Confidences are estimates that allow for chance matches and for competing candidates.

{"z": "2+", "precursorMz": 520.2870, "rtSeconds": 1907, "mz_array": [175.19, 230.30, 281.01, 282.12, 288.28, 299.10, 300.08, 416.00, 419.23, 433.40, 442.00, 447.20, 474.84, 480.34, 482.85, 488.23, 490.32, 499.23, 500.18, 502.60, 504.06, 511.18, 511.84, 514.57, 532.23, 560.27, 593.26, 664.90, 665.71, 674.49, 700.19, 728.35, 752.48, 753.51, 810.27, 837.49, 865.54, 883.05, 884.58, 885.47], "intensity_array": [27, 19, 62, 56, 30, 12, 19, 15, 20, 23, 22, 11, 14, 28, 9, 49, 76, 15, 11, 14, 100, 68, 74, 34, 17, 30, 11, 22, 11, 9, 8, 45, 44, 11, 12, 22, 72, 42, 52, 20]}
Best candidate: (+229.16)-GC(+57.02)LPAHR (confidence 0.98)
Mods: a TMT 6/10/11-plex tag on the N-terminus and carbamidomethylation on C2 | Formula: C41[13C]4H75N14[15N]O11S | Calculated monoisotopic mass: 1038.5596 Da | Matched intensity: 30% | Cleavages seen: 4 of 6 | Measured neutral mass: 1038.559 Da | Order not fixed by the main ion series: G1-C2, P4-A5
Peak assignments: {"175.19": "y1", "419.23": "a2", "433.40": "b6^2+", "447.20": "b2", "480.34": "y4", "511.18": "parent-H2O^2+", "532.23": "a3", "560.27": "b3", "593.26": "y5", "728.35": "b5", "837.49": "a6", "865.54": "b6"}

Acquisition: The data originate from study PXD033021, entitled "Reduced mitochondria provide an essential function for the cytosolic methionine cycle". The sample analysed here came from Paratrimastix pyriformis. Conditions of this sample: material: cells; tmt channels: differential centrifugation subcellular fractions (LOPIT). The proteins were cleaved with trypsin. Acquired on Orbitrap Fusion with CID. Expect fragment mass errors of up to 0.5 m/z.